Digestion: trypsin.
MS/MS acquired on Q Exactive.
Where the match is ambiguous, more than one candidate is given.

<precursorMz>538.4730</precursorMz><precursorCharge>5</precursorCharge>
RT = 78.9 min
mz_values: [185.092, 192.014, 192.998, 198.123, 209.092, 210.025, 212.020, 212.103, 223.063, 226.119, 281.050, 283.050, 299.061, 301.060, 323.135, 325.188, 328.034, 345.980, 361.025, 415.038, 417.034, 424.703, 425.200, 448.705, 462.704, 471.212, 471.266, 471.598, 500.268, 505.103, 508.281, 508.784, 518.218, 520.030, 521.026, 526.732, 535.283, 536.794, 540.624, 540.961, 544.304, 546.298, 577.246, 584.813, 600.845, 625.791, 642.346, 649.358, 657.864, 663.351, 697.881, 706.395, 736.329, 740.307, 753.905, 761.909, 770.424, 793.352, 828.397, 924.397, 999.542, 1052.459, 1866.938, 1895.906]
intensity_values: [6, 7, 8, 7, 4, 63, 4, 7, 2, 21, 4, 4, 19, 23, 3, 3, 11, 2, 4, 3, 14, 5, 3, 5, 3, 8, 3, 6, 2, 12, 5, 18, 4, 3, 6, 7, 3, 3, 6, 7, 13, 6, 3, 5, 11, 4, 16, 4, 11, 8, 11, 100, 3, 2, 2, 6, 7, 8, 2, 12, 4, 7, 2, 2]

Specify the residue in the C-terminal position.
Lysine, i.e. K.

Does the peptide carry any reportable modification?
None to report.

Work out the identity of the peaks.
y8++ at 508.784, y9++ at 544.304, y10++ at 600.845, y11++ at 657.864, y12++ at 706.395, y12+++ at 471.266, y13++ at 770.424, y14+++ at 546.298, b2+ at 185.092, b6+ at 736.329, b7+ at 793.352, b8+ at 924.397, b8++ at 462.704, b9+ at 1052.459, b9++ at 526.732, y8-NH3+ at 999.542, y8-NH3++ at 500.268, y11-NH3++ at 649.358, y12-NH3++ at 697.881, y13-NH3++ at 761.909, b9-NH3++ at 518.218, b15-NH3++ at 828.397, internal-QP-CO at 198.123, internal-PN at 212.103, internal-QP at 226.119, internal-PNL at 325.188, y12+++ isotope at 471.598

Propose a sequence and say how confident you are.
{"SPYKEMGMQPQPNLAPRYEARPK": "firm"}